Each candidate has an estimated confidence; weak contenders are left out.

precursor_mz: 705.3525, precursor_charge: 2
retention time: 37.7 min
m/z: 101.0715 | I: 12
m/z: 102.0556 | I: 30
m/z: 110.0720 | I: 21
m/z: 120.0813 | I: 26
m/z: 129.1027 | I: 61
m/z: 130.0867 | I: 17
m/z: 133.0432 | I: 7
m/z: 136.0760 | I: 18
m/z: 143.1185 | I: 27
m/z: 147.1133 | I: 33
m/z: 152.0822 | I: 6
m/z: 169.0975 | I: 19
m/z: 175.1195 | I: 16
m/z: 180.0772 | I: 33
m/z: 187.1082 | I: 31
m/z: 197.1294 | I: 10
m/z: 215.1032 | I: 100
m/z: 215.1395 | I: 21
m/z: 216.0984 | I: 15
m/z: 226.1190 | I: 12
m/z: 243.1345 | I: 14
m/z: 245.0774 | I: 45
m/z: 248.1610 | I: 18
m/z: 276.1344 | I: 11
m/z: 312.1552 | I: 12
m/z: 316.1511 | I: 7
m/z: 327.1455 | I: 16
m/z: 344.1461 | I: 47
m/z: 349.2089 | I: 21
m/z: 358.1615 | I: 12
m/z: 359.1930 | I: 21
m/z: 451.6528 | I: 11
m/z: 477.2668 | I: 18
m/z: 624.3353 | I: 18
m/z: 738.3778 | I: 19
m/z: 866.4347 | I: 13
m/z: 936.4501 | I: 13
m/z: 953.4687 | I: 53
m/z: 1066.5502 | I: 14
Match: VDELSQNFQTTK (99%)
Modified residues: none; Precursor error: +5.0 ppm; Share of listed intensity explained: 74%; Backbone bonds with an ion: 10 of 11; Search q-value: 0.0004; Precursor neutral mass: 1408.690 Da; Order not fixed by the main ion series: V1-D2
Peak identities: 215.1032 -> b2 | 129.1027 -> y1-18 | 953.4687 -> y8 | 344.1461 -> b3 | 245.0774 -> int. DE | 147.1133 -> y1 | 187.1082 -> a2 | 102.0556 -> imm E | 120.0813 -> imm F | 349.2089 -> y3 | 215.1395 -> int. EL-28 | 738.3778 -> y6 | 477.2668 -> y4 | 624.3353 -> y5 | 248.1610 -> y2 | 130.0867 -> y1-17 | 216.0984 -> int. SQ | 243.1345 -> int. EL | 1066.5502 -> y9 | 936.4501 -> y8-17 | 866.4347 -> y7 | 358.1615 -> int. DEL | 101.0715 -> imm Q | 276.1344 -> int. FQ | 316.1511 -> a3

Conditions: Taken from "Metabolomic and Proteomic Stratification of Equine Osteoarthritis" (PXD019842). Origin (species): Equus caballus. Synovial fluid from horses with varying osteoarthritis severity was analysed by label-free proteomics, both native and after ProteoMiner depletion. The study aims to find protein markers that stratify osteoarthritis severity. The sample: material: synovial fluid; extract: ProteoMiner depleted. The digesting enzyme was trypsin. Instrument = Q Exactive.